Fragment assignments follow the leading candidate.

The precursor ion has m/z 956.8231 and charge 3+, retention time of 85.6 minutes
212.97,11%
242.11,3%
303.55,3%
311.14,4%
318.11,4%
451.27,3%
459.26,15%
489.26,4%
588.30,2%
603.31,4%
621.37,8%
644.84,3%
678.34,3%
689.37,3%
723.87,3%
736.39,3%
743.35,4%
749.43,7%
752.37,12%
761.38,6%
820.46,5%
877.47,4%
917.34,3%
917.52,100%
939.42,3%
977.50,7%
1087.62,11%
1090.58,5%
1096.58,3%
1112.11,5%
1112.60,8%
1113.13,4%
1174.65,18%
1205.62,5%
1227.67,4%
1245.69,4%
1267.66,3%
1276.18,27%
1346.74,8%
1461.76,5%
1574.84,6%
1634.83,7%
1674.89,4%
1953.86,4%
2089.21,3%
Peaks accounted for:
ion	m/z
internal PGS	242.11
b3	318.11
y3	451.27
y8^2	459.26
y5	621.37
y6	749.43
y7	820.46
y8	917.52
b10-H2O	939.42
y10	1087.62
y21^2	1112.11
y21^2 M+1	1112.60
y11	1174.65
y12	1245.69
y25-NH3^2	1267.66
y25^2	1276.18
y13	1346.74
y14	1461.76
y15	1574.84
Matches:
1. GMEPGSSPLTTHVLDTASGLPAQGLYLR | 99%
Modified residues: none
Chemical formula: C125H202N34O41S
Matched intensity: 68%
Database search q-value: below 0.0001
Protein match: 5-hydroxyisourate hydrolase (URAH, A0A3Q1MKT2)
Location: 169-196
Neutral mass: 2867.447 Da
Order not fixed by the main ion series: G1-E3, P4-S7, P8-V13, G19-L20, G24-L25, Y26-R28

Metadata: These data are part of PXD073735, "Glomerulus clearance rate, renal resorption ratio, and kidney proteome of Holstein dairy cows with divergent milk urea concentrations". Species sampled: Bos taurus. Sample conditions: strain: German Holstein; material: kidney cortex and medulla; medium: total mixed ration, 15% crude protein. Protease used: trypsin. MS/MS acquired on Q Exactive HF.